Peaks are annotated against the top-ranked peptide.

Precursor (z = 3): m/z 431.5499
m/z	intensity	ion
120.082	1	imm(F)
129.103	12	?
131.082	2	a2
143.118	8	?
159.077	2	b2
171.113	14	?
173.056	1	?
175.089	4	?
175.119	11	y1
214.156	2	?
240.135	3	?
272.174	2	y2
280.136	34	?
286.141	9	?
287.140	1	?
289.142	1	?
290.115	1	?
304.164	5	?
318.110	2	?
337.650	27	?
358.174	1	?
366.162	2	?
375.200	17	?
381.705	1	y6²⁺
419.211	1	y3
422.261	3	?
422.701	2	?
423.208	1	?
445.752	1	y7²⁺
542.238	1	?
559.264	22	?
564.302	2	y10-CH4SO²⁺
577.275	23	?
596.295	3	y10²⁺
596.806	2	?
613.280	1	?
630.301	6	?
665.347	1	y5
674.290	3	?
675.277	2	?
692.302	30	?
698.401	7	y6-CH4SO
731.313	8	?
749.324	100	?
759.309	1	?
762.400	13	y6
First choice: TGDEKPFVM(ox)PR
Chance of being right: 0.99
Modified residues: oxidation on M9; Mass error: +3.7 ppm; Cleavages seen: 8 of 10; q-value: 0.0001; From protein: DNA ligase (ligA, A0A1M6IUE0); Measured neutral mass: 1291.628 Da; Residues whose order the peaks leave open: D3-E4, F7-V8

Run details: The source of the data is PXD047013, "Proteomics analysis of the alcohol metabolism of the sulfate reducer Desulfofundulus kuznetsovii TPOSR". The analysed material came from Desulfofundulus sp. TPOSR. Recorded for this sample: strain: TPOSR (DSM 110707); genome: GCF_011393055.1; material: cells; treatment: lactate (20 mM) as electron donor; time: mid-exponential phase. The proteins were cleaved with trypsin. Measured on Orbitrap Exploris 480 (HCD).